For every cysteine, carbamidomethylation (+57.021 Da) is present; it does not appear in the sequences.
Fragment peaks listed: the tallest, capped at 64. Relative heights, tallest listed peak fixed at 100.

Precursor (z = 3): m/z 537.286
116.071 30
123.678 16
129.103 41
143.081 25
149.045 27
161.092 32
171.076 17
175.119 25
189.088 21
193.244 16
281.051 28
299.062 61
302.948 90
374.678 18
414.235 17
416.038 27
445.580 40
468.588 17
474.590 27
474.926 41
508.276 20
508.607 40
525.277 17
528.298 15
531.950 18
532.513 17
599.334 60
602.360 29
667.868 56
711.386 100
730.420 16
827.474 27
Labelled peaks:
ion	m/z
y12++	711.386
y10++	599.334
y11++	667.868
y12+++ isotope	474.926
y11+++	445.580
a2	161.092
y5	602.360
y12+++	474.590
y7	827.474
y1	175.119
b2	189.088
y13+++	508.276
y7++	414.235
b2-H2O	171.076
y6	730.420
First choice: STSHDRVPQSVQIR
Assignment confidence: 0.99
Mods: none; Elemental formula: C66H112N24O23; Bond coverage: 8 of 13; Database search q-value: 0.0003; Organism: Homo sapiens; Precursor neutral mass: 1608.836 Da

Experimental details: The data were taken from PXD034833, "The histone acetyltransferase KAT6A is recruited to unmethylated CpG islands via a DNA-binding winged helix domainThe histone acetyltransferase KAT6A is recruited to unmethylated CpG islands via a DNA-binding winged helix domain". The sample originates from Homo sapiens. Sample details: strain: HEK293; material: cells; extract: FLAG immunoprecipitation. Digestion: trypsin. Which instrument and fragmentation? Q Exactive HF and HCD.